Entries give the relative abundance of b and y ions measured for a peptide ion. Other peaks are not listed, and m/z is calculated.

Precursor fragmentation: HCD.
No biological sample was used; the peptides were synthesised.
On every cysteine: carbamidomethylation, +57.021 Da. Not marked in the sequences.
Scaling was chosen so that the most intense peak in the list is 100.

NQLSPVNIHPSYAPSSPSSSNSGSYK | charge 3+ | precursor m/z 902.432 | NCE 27
147.113: 1% (y1);
243.109: 100% (b2);
310.176: 1% (y2);
356.193: 43% (b3);
397.208: 1% (y3);
443.225: 21% (b4);
454.230: 2% (y4);
502.270: 1% (b9^2+);
507.230: 8% (y10^2+);
541.262: 3% (y5);
550.746: 3% (y11^2+);
639.346: 1% (b6);
642.789: 18% (y13^2+);
655.305: 1% (y6);
678.307: 3% (y14^2+);
711.362: 2% (b13^2+);
742.337: 3% (y7);
829.369: 4% (y8);
846.921: 1% (b16^2+);
851.881: 9% (y17^2+);
866.473: 1% (b8);
916.401: 4% (y9);
920.411: 7% (y18^2+);
976.953: 3% (y19^2+);
1003.532: 3% (b9);
1013.453: 22% (y10);
1033.974: 7% (y20^2+);
1083.509: 3% (y21^2+);
1100.485: 6% (y11);
1132.035: 96% (y22^2+);
1175.551: 94% (y23^2+);
1187.517: 4% (y12);
1232.093: 73% (y24^2+);
1284.570: 25% (y13);
1355.607: 5% (y14);
1421.717: 5% (b13);
1518.671: 1% (y15);
1605.703: 2% (y16);
1702.755: 21% (y17);
1839.814: 3% (y18)

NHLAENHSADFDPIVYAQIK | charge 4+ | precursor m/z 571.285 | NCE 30
147.113: 8% (y1);
252.109: 12% (b2);
260.197: 5% (y2);
283.140: 2% (b5^2+);
311.682: 3% (y5^2+);
361.216: 3% (y6^2+);
365.193: 6% (b3);
388.255: 3% (y3);
408.691: 1% (b7^2+);
436.230: 2% (b4);
452.207: 2% (b8^2+);
459.293: 14% (y4);
466.284: 6% (y8^2+);
483.544: 7% (b13^3+);
487.726: 2% (b9^2+);
545.239: 13% (b10^2+);
554.262: 1% (b15^3+);
618.773: 10% (b11^2+);
622.356: 40% (y5);
676.287: 100% (b12^2+);
721.424: 52% (y6);
724.813: 24% (b13^2+);
733.880: 2% (y13^2+);
781.355: 6% (b14^2+);
834.508: 3% (y7);
1351.566: 3% (b12)

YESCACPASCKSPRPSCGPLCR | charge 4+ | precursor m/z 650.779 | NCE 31
175.119: 13% (y1);
293.113: 42% (b2);
610.624: 23% (y16^3+);
643.808: 10% (y11^2+);
663.967: 25% (y17^3+);
687.646: 23% (y18^3+);
740.990: 15% (y19^3+);
770.001: 100% (y20^3+);
787.871: 8% (y13^2+);
813.015: 12% (y21^3+);
831.387: 18% (y14^2+);
866.906: 11% (y15^2+);
915.432: 99% (y16^2+);
995.447: 17% (y17^2+);
1030.966: 21% (y18^2+)

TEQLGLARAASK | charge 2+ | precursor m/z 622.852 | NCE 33
147.113: 26% (y1);
231.098: 50% (b2);
234.145: 12% (y2);
359.156: 48% (b3);
470.764: 7% (b9^2+);
472.240: 8% (b4);
507.806: 43% (y10^2+);
572.328: 18% (y11^2+);
603.357: 11% (y6);
716.441: 10% (y7);
773.463: 100% (y8);
886.547: 47% (y9);
1014.605: 15% (y10);
1098.590: 10% (b11)

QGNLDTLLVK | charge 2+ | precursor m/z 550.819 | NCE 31
147.113: 59% (y1);
186.087: 15% (b2);
246.181: 55% (y2);
300.130: 11% (b3);
359.265: 32% (y3);
401.258: 1% (y7^2+);
413.214: 2% (b4);
458.279: 1% (y8^2+);
472.349: 14% (y4);
528.241: 1% (b5);
573.397: 60% (y5);
629.289: 1% (b6);
688.424: 100% (y6);
742.373: 3% (b7);
801.508: 28% (y7);
855.457: 2% (b8);
915.551: 21% (y8);
954.525: 2% (b9);
972.572: 20% (y9)

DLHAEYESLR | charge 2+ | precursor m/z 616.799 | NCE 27
175.119: 4% (y1);
229.118: 1% (b2);
288.203: 1% (y2);
366.177: 34% (b3);
375.235: 5% (y3);
437.214: 11% (b4);
502.743: 100% (y8^2+);
504.278: 4% (y4);
559.285: 17% (y9^2+);
566.257: 6% (b5);
667.341: 11% (y5);
729.320: 2% (b6);
796.384: 21% (y6);
858.363: 2% (b7);
867.421: 45% (y7);
945.395: 1% (b8);
1004.480: 5% (y8);
1058.479: 1% (b9)

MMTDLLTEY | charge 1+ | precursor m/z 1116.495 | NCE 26
182.081: 1% (y1);
263.088: 12% (b2);
311.124: 8% (y2);
364.136: 9% (b3);
412.171: 11% (y3);
479.163: 52% (b4);
525.255: 11% (y4);
592.247: 100% (b5);
638.340: 6% (y5);
705.331: 81% (b6);
806.379: 40% (b7);
854.414: 4% (y7);
935.421: 34% (b8)